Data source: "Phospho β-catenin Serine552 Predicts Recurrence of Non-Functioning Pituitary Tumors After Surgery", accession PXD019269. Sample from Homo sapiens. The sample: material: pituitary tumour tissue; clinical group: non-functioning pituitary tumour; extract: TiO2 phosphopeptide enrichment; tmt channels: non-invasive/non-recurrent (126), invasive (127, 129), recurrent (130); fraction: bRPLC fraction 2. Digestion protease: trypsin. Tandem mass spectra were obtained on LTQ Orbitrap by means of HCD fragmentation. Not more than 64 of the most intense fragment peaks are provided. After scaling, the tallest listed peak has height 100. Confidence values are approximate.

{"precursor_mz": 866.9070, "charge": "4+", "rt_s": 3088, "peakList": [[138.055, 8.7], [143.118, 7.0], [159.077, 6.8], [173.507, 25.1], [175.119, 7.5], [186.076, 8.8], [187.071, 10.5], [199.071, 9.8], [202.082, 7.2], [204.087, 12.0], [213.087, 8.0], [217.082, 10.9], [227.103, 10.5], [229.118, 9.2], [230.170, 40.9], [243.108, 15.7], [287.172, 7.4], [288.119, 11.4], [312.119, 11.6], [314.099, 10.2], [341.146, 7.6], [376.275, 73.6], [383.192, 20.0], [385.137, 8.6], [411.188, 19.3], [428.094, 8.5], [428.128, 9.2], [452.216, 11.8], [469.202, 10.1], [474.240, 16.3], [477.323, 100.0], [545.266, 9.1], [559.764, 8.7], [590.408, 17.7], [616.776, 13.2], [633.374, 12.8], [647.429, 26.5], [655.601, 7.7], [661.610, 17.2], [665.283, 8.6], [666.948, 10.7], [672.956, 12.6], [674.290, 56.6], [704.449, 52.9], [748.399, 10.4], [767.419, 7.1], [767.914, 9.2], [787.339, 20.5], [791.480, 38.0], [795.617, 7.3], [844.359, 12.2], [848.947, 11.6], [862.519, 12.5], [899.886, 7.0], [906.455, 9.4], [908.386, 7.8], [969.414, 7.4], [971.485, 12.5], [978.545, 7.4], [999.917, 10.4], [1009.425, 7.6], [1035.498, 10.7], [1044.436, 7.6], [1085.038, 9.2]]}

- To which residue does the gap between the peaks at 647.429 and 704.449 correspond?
  They sit 57.020 apart, and that matches glycine (G) (residue mass 57.021).

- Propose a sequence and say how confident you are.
  EDEK[TMT6plex]GDDVDDPENQNSALADTDASGGLTK[TMT6plex] (near certain)

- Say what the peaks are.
  * 376.275 = y1
* 477.323 = y2
* 590.408 = y3
* 647.429 = y4
* 704.449 = y5
* 791.480 = y6
* 862.519 = y7
* 452.216 = b6^2
* 616.776 = b9^2
* 674.290 = b10^2
* 787.339 = b12^2
* 844.359 = b13^2
* 908.386 = b14^2
* 1044.436 = b17^2
* 665.283 = b10-18^2
* 999.917 = b16-18^2
* 217.082 = a2
* 159.077 = SA internal
* 187.071 = AD internal
* 202.082 = NS internal
* 213.087 = DP internal
* 227.103 = PE internal
* 243.108 = NQ internal
* 288.119 = ADT internal
* 341.146 = PEN internal
* 469.202 = PENQ internal
* 230.170 = tag ion

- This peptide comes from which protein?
  A-kinase anchor protein 12 (AKAP12, Q02952), residues 1697 to 1725.

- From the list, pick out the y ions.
  y1, y2, y3, y4, y5, y6 and y7.

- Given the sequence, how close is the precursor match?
  The computed m/z is 866.9102; the error is therefore -3.7 ppm.